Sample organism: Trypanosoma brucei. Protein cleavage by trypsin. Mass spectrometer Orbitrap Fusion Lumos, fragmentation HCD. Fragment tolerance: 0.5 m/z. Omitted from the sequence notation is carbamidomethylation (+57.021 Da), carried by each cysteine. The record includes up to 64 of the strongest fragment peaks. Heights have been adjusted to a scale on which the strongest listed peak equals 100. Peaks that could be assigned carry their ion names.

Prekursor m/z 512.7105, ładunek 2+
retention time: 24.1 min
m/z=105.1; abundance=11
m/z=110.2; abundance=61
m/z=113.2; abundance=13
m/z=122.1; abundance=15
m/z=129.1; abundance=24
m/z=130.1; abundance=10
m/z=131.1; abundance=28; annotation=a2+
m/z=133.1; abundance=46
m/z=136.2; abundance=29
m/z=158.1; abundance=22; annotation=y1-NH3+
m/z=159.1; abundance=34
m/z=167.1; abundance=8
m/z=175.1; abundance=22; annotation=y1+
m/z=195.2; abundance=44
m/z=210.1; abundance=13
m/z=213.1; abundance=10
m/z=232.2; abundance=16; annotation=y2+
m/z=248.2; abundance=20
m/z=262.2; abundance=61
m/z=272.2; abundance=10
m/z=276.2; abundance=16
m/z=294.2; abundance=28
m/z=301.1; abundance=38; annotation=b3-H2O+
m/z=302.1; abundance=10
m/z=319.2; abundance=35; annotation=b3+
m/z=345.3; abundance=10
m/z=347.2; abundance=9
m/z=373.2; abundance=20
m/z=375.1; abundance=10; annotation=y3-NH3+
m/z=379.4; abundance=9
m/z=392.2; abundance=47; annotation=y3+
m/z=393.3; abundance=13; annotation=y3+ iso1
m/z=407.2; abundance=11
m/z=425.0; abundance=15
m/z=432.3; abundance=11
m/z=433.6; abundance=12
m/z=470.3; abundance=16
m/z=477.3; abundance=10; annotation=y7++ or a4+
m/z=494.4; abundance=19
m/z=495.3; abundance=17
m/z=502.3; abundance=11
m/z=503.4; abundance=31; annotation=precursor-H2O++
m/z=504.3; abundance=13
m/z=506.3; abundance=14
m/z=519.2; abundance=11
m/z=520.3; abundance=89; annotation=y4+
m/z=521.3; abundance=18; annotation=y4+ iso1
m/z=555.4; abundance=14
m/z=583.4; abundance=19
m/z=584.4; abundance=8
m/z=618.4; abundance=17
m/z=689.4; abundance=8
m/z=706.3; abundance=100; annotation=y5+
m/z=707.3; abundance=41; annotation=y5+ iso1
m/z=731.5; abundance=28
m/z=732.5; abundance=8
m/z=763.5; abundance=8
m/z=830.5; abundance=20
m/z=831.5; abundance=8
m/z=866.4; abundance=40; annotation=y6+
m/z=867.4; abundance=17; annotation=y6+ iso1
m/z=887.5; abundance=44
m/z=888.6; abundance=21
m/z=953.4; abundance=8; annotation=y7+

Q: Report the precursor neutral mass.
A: 1023.406 Da. Working: subtract the proton mass 1.00728 from the m/z, then multiply by 2.

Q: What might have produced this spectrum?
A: ASCWQCGR
Probability correct: 99%

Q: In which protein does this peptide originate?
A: RanBP2-type domain-containing protein (Tb10.70.1110, Q38B21), residues 452 to 459.

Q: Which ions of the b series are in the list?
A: b3.

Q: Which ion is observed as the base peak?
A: At m/z 706.3 the ion is y5+, which denotes the last 5 residues (WQCGR), charge 1+.

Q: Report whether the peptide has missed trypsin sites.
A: The peptide contains none.